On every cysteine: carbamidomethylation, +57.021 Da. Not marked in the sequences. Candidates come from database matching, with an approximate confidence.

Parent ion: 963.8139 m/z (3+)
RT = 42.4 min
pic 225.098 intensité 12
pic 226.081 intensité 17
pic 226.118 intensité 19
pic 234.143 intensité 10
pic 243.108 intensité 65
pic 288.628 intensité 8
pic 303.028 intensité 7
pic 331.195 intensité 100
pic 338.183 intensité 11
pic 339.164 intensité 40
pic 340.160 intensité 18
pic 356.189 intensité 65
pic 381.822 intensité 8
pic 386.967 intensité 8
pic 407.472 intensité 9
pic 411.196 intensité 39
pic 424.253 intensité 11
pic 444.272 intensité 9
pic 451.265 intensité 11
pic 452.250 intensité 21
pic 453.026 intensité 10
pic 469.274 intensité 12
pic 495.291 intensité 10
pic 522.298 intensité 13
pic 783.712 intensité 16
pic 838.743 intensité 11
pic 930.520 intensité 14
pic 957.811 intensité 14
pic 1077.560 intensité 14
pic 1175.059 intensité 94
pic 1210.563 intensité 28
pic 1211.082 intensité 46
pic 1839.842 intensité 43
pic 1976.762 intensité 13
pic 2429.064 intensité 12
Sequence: QNLLAPQNAVSSEETNDFKQETLPSK selected as M+1 [good]
PTMs: none; Formula: C123H198N34O46; Explained intensity: 78%; Bonds covered: 9 of 25; Neutral mass: 2888.420 Da (M+1 peak)
Fragment ions: 331.20 y3, 1175.06 y21++, 356.19 b3, 243.11 b2, 1839.84 y16, 339.16 b3-NH3, 411.20 APQN internal, 1210.56 y22++, 452.25 b4-NH3, 226.12 PQ internal, 340.16 PQN internal, 226.08 b2-NH3, 930.52 y8, 957.81 prec-NH3+++, 522.30 b5-H2O, 469.27 b4, 225.10 b2-H2O, 451.27 b4-H2O, 338.18 b3-H2O, 234.14 y2, 444.27 y4

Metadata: The sample originates from Homo sapiens. Cleavage enzyme: trypsin. MS2 fragmentation method: HCD.